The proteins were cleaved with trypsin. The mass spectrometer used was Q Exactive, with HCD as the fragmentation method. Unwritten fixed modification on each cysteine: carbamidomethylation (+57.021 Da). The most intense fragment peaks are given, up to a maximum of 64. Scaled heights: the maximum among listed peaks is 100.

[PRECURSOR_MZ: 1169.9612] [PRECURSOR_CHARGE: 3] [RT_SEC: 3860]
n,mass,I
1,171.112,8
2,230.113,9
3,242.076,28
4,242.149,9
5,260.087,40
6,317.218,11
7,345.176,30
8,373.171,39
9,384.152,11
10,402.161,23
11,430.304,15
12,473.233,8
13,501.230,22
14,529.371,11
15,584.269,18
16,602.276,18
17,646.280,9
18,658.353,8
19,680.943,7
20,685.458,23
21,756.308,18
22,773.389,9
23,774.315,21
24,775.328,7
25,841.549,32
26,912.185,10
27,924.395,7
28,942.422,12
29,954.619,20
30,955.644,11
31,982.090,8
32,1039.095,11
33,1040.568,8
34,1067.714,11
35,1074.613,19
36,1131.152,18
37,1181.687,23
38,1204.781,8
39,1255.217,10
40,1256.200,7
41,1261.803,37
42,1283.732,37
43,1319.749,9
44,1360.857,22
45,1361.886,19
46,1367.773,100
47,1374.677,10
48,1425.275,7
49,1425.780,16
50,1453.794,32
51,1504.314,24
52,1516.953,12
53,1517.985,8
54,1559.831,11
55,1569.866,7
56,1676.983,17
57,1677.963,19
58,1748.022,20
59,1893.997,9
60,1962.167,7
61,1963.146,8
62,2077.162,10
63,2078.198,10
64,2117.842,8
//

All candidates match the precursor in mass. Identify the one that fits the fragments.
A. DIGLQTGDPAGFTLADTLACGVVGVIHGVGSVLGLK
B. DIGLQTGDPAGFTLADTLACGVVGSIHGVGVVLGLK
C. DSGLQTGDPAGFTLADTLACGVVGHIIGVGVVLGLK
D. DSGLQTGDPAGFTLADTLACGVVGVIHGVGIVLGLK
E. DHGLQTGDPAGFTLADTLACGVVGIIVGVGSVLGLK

C, that is, DSGLQTGDPAGFTLADTLACGVVGHIIGVGVVLGLK.

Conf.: 99%
Fragment ions:
171.112,int GL
230.113,int QT
242.076,b3-H2O
242.149,int LQ
260.087,b3
317.218,y3
345.176,a4
373.171,b4
402.161,int QTGD
430.304,y4
473.233,a5
501.230,b5
529.371,y5
584.269,b6-H2O
602.276,b6
680.943,y14++
685.458,y7
756.308,b8-H2O
774.315,b8
841.549,y9
924.395,b10-H2O
942.422,b10
954.619,y10
1039.095,y21++
1067.714,y11
1074.613,y22++
1131.152,y23++
1181.687,y24++
1204.781,y12
1255.217,y25++
1261.803,y13
1283.732,y26++
1360.857,y14
1367.773,y28++
1425.275,y29++
1425.780,y29++ isotope
1453.794,y30++
1504.314,y31++
1516.953,y16
1559.831,y32-NH3++
1676.983,y17
1748.022,y18
1962.167,y20
2077.162,y21